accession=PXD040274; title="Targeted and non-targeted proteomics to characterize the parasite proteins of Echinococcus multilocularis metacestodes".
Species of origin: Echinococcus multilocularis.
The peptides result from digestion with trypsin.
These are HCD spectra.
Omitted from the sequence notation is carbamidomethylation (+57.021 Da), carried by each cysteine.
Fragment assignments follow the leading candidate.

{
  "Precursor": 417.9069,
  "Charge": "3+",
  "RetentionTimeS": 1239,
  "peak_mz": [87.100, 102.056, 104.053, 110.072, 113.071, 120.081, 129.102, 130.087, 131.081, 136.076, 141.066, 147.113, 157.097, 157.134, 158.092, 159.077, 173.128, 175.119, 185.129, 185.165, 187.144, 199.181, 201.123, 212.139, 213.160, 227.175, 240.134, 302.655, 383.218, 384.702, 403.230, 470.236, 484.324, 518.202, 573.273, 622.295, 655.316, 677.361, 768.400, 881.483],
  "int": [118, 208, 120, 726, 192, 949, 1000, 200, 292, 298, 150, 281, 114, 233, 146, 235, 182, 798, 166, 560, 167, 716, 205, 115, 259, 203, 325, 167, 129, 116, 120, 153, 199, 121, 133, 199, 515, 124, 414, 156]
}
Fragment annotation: y1 at 147.113, y4 at 470.236, y6 at 655.316, y7 at 768.400, y7(2+) at 384.702, y8 at 881.483, b2 at 159.077, y1-H2O at 129.102, y1-NH3 at 130.087, b2-H2O at 141.066, b3-H2O at 240.134, a2 at 131.081, imm. E at 102.056, imm. H at 110.072
Matches:
* GTVIIIANHGEK [99%]
Modified residues: none
Molecular formula: C55H94N16O17
Precursor error: +0.5 ppm
Matched intensity: 41%
Cleavages seen: 6 of 11
Protein match: UTP--glucose-1-phosphate uridylyltransferase (EmuJ_000843500, A0A068Y7S5)
Residues the ladder does not order: G1-T2, V3-I4, A7-N8, H9-E11